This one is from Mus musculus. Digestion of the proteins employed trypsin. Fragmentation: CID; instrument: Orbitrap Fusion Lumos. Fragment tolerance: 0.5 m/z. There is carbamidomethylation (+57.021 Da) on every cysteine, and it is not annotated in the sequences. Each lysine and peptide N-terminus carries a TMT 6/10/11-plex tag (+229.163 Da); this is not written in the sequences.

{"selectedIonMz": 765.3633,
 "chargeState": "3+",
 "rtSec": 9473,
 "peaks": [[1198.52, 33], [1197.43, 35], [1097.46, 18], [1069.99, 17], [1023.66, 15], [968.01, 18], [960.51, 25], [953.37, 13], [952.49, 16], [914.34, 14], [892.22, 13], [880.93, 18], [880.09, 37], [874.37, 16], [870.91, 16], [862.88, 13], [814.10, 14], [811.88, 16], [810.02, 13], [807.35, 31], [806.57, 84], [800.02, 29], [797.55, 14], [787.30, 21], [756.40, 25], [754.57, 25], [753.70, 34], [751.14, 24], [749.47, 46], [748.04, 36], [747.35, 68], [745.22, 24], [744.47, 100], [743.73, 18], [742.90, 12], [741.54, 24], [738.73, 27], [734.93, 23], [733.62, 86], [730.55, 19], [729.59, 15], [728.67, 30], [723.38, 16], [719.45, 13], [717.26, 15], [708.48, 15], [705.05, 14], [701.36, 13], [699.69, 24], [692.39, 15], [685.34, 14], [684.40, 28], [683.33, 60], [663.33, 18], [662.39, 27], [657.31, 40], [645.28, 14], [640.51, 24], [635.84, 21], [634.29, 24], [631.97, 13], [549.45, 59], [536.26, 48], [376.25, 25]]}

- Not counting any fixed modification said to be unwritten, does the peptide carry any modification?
  The answer is no.

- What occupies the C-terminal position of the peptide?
  Lysine, K.

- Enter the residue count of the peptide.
  It has 16 residues.

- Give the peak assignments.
  376.25 is y1, 536.26 is y2, 683.33 is y3, 1097.46 is y7, 549.45 is y7²⁺, 657.31 is y9²⁺, 692.39 is b4, 1197.43 is b9, 806.57 is b13²⁺, 880.09 is b14²⁺, 870.91 is b14-H2O²⁺, 684.40 is y3 M+1, 1198.52 is b9 M+1

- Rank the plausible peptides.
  {"EVFSSSDTDPDMAFCK": "near certain"}